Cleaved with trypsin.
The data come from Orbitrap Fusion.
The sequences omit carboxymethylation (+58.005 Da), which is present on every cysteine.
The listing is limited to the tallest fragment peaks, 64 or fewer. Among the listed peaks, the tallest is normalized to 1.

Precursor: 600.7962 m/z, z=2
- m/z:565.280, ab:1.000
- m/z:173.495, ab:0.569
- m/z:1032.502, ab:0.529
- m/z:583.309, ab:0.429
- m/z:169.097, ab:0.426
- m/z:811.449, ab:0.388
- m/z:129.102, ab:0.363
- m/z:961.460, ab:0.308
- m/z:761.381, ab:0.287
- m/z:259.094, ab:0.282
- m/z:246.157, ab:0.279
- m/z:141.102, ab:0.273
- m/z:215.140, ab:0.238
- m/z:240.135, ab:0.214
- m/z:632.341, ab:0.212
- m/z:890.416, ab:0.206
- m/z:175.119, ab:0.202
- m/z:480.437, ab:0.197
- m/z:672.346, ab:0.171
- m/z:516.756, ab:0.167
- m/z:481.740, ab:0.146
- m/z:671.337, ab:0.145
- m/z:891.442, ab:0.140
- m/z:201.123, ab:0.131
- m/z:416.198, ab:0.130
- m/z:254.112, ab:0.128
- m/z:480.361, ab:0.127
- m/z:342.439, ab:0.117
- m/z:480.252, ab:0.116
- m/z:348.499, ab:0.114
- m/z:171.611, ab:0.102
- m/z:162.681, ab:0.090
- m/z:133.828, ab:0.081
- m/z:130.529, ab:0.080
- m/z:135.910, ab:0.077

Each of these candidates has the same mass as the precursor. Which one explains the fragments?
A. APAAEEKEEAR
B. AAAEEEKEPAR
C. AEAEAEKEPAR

It is A, APAAEEKEEAR. Looking at matched b and y ions, we get 11 for A, 3 for B and 3 for C.

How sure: confident
Fragment assignments:
ion	m/z
y1+	175.12
y2+	246.16
y5+	632.34
y6+	761.38
y7+	890.42
y8+	961.46
y9+	1032.50
y9++	516.76
y10++	565.28
b2+	169.10
b3+	240.14
a2+	141.10
EE internal	259.09